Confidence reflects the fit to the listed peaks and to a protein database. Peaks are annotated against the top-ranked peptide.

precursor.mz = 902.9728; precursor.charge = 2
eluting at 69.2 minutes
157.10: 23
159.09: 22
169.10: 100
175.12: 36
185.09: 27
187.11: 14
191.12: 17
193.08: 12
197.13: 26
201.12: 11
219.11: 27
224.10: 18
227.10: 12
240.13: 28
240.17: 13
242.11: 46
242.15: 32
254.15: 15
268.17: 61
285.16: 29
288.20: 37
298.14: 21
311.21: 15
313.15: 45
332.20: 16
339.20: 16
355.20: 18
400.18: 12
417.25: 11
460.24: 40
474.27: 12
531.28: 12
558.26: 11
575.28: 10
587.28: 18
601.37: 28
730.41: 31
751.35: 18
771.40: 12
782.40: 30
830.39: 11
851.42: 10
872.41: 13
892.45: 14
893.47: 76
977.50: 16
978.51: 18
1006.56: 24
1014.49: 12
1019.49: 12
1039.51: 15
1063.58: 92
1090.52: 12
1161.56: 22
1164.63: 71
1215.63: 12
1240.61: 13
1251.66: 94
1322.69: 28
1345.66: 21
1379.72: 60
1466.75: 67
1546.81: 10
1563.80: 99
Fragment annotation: 175.12 is y1; 288.20 is y2; 417.25 is y3; 601.37 is y5; 730.41 is y6; 893.47 is y7; 1006.56 is y8; 1063.58 is y9; 1164.63 is y10; 1251.66 is y11; 1322.69 is y12; 1379.72 is y13; 1466.75 is y14; 1563.80 is y15; 782.40 is y15^2; 242.15 is b3; 339.20 is b4; 311.21 is a4; 157.10 is internal PS-CO; 185.09 is internal PS; 197.13 is internal VP; 224.10 is internal PSG-H2O; 242.11 is internal PSG; 268.17 is internal AVP; 313.15 is internal PSGA; 355.20 is internal AVPS; 400.18 is internal PSGAS
Leading candidate: AAVPSGASTGIYEALELR, probability 0.90
PTMs: none; Mass error: -3.1 ppm; Matched intensity: 62%; Neutral mass: 1803.931 Da

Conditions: Proteolysis: trypsin. Data acquired on Orbitrap Fusion Lumos.